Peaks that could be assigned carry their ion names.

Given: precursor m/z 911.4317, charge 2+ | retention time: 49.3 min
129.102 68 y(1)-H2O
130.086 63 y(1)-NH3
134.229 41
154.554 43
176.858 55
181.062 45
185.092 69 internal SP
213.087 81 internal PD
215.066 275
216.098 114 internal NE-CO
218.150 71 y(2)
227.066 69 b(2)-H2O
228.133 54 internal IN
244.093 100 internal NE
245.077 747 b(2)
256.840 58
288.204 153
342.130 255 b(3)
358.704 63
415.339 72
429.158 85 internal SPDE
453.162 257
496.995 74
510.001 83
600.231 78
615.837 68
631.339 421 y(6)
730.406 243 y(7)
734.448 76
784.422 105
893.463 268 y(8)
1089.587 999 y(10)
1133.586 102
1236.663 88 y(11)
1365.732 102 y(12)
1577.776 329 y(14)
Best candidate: (+42.01)-DSPDEFPVYVGINEAK, 99%
PTMs: acetylation on the N-terminus
Precursor error: +1.1 ppm
Backbone bonds with an ion: 9 of 15
Protein: Histone PARylation factor 1 (HPF1, Q9NWY4)
Organism: Homo sapiens
Precursor neutral mass: 1820.849 Da
Residues the ladder does not order: D1-S2, P7-V8, G11-E14, A15-K16

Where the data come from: This sample is of Homo sapiens origin. Proteins were subjected to digestion with trypsin. Fragmentation mode: HCD.